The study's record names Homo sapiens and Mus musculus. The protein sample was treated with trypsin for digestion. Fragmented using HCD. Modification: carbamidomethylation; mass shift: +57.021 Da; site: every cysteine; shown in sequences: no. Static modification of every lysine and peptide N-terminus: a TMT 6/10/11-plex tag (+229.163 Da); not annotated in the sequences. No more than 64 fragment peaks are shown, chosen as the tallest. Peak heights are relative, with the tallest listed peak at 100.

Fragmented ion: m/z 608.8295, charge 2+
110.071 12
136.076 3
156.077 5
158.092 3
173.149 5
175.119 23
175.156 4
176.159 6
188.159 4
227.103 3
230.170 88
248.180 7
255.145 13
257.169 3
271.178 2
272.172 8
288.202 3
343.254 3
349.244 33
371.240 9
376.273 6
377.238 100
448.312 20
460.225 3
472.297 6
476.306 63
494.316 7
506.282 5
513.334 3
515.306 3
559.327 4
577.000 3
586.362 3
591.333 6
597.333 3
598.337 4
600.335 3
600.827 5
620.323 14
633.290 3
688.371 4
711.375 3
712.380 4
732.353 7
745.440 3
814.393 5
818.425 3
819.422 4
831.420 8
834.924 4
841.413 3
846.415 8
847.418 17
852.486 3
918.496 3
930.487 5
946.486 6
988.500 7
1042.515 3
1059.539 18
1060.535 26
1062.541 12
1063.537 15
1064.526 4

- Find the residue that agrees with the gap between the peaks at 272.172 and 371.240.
  That is a gap of 99.068, so it matches valine (V) (residue mass 99.068).

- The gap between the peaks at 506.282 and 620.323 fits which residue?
  Taking the difference yields 114.041, in agreement with asparagine (N), residue mass 114.043.

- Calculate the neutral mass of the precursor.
  1215.644 Da, calculated as (m/z − 1.00728) × 2.

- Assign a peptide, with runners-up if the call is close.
  FENPEVPR (confident)

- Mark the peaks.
  y1-NH3 (158.092) | y1 (175.119) | tag ion (230.170) | y2-NH3 (255.145) | y2 (272.172) | a1 (349.244) | y3 (371.240) | b1 (377.238) | b2 (506.282) | y5 (597.333) | b3 (620.323) | y6 (711.375) | a5 (818.425) | b5 (846.415)

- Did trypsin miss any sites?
  None were missed.

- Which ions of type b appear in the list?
  b1, b2, b3 and b5.

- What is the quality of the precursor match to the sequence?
  Taking 608.8298 as the calculated m/z, the error equals -0.5 ppm.